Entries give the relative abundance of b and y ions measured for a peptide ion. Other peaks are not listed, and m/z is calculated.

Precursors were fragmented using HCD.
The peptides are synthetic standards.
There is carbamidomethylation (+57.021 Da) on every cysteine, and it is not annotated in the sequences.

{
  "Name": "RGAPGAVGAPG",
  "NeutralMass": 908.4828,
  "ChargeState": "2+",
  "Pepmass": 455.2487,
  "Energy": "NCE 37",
  "moz": [173.092, 214.130, 220.124, 244.129, 255.643, 285.167, 305.177, 333.688, 439.241, 510.278, 609.347, 666.368, 737.405],
  "abundance": [100, 1, 1, 2, 1, 1, 1, 1, 3, 24, 3, 32, 22],
  "assignment": ["y2", "b2", "b5²⁺", "y3", "b6²⁺", "b3", "b7²⁺", "b8²⁺", "b5", "b6", "b7", "b8", "b9"]
}

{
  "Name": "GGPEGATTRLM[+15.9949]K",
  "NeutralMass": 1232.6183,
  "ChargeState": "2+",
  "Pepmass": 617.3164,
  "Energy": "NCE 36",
  "moz": [115.050, 147.113, 212.103, 294.148, 341.146, 398.167, 407.232, 447.247, 469.204, 511.769, 560.295, 563.333, 588.806, 664.381, 765.429, 827.401, 836.466, 893.487, 1022.530, 1087.520],
  "abundance": [1, 8, 31, 8, 14, 4, 4, 6, 4, 6, 37, 5, 4, 15, 48, 7, 30, 100, 38, 2],
  "assignment": ["b2", "y1", "b3", "y2", "b4", "b5", "y3", "y8²⁺", "b6", "y9²⁺", "y10²⁺", "y4", "y11²⁺", "y5", "y6", "b9", "y7", "y8", "y9", "b11"]
}

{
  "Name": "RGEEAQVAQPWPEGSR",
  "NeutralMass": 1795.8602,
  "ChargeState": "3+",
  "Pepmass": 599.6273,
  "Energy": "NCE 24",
  "moz": [175.119, 214.130, 262.151, 272.130, 273.138, 319.172, 336.159, 343.172, 366.177, 385.693, 414.704, 421.212, 448.215, 472.215, 478.733, 485.241, 514.251, 533.767, 543.252, 545.268, 563.786, 626.807, 627.815, 671.311, 675.333, 731.347, 768.365, 770.379, 828.400, 841.416, 956.458, 969.475, 1027.496, 1126.564, 1252.607, 1254.623],
  "abundance": [1, 1, 1, 2, 6, 2, 16, 1, 1, 36, 40, 28, 1, 2, 3, 5, 1, 5, 6, 47, 1, 3, 1, 45, 1, 6, 1, 33, 100, 23, 10, 35, 5, 1, 1, 1],
  "assignment": ["y1", "b2", "y2", "b5²⁺", "y5²⁺", "y3", "b6²⁺", "b3", "y6²⁺", "b7²⁺", "y7²⁺", "b8²⁺", "y4", "b4", "y8²⁺", "b9²⁺", "y9²⁺", "b10²⁺", "b5", "y5", "y10²⁺", "b11²⁺", "y11²⁺", "b6", "b12²⁺", "y6", "b14²⁺", "b7", "y7", "b8", "y8", "b9", "y9", "y10", "b11", "y11"]
}

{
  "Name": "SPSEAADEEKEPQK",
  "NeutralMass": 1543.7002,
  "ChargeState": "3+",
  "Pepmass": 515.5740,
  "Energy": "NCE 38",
  "moz": [147.113, 185.092, 272.124, 275.171, 315.184, 372.224, 379.706, 401.167, 444.227, 472.204, 501.267, 501.741, 537.259, 543.241, 572.778, 629.362, 637.299, 658.268, 680.815, 729.341, 758.404, 887.447, 1002.474, 1073.511, 1144.548],
  "abundance": [29, 59, 9, 9, 5, 100, 4, 5, 6, 6, 20, 11, 20, 4, 34, 21, 9, 5, 38, 3, 19, 16, 31, 18, 13],
  "assignment": ["y1", "b2", "b3", "y2", "y5²⁺", "y3", "y6²⁺", "b4", "y7²⁺", "b5", "y4", "y8²⁺", "y9²⁺", "b6", "y10²⁺", "y5", "y11²⁺", "b7", "y12²⁺", "y13²⁺", "y6", "y7", "y8", "y9", "y10"]
}

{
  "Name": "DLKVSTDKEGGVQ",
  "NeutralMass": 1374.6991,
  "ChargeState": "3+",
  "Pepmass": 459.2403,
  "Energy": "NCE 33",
  "moz": [147.076, 229.118, 246.145, 272.160, 303.166, 357.213, 360.188, 444.245, 456.282, 489.230, 508.767, 537.277, 543.314, 565.788, 574.301, 615.322, 617.325, 644.361, 732.352, 759.388, 833.400, 887.483, 920.432, 1016.526, 1073.547, 1130.569],
  "abundance": [100, 10, 3, 1, 1, 9, 1, 3, 23, 1, 3, 2, 5, 6, 2, 3, 1, 2, 1, 5, 1, 2, 1, 1, 1, 1],
  "assignment": ["y1", "b2", "y2", "b5²⁺", "y3", "b3", "y4", "b8²⁺", "b4", "y5", "b9²⁺", "b10²⁺", "b5", "b11²⁺", "y11²⁺", "b12²⁺", "y6", "b6", "y7", "b7", "y8", "b8", "y9", "b9", "b10", "b11"]
}

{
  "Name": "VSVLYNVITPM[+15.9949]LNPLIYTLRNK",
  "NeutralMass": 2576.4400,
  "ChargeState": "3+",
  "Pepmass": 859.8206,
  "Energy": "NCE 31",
  "moz": [147.113, 187.108, 261.156, 286.176, 399.260, 559.340, 562.324, 616.362, 631.389, 676.366, 775.435, 794.452, 794.948, 845.471, 902.013, 951.548, 1008.569, 1090.101, 1117.673, 1231.716, 1588.888],
  "abundance": [13, 15, 6, 24, 12, 8, 5, 7, 14, 10, 8, 31, 100, 46, 32, 19, 19, 11, 37, 13, 26],
  "assignment": ["y1", "b2", "y2", "b3", "b4", "y9²⁺", "b5", "y10²⁺", "y5", "b6", "b7", "y6", "y13²⁺", "y14²⁺", "y15²⁺", "y16²⁺", "y17²⁺", "y18²⁺", "y9", "y10", "y13"]
}

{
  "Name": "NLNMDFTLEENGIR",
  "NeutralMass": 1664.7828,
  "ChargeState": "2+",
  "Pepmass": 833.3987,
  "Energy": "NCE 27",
  "moz": [228.134, 342.177, 717.353, 830.437, 931.484, 1078.553, 1193.580, 1324.620, 1438.663],
  "abundance": [67, 40, 37, 56, 68, 73, 100, 48, 65],
  "assignment": ["b2", "b3", "y6", "y7", "y8", "y9", "y10", "y11", "y12"]
}

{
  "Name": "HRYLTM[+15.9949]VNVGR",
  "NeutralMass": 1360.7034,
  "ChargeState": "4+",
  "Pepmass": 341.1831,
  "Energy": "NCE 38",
  "moz": [147.587, 175.119, 229.119, 232.140, 272.664, 285.661, 294.167, 331.209, 336.185, 409.703, 445.252, 457.231, 570.315, 671.362, 818.398],
  "abundance": [17, 94, 39, 100, 8, 60, 43, 65, 75, 13, 23, 26, 35, 16, 3],
  "assignment": ["b2²⁺", "y1", "b3²⁺", "y2", "y5²⁺", "b4²⁺", "b2", "y3", "b5²⁺", "b6²⁺", "y4", "b3", "b4", "b5", "b6"]
}

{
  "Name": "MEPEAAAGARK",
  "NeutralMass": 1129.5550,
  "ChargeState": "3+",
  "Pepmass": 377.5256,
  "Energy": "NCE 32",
  "moz": [147.113, 187.629, 216.140, 251.658, 261.090, 287.177, 303.214, 322.696, 374.251, 387.217, 431.272, 435.743, 487.186, 500.265, 502.310, 558.223, 573.347, 629.260, 644.384, 773.426],
  "abundance": [4, 1, 8, 9, 30, 6, 3, 9, 3, 8, 60, 36, 2, 26, 68, 3, 55, 1, 100, 60],
  "assignment": ["y1", "y3²⁺", "y4²⁺", "y5²⁺", "b2", "y6²⁺", "y2", "y7²⁺", "y3", "y8²⁺", "y4", "y9²⁺", "b4", "y10²⁺", "y5", "b5", "y6", "b6", "y7", "y8"]
}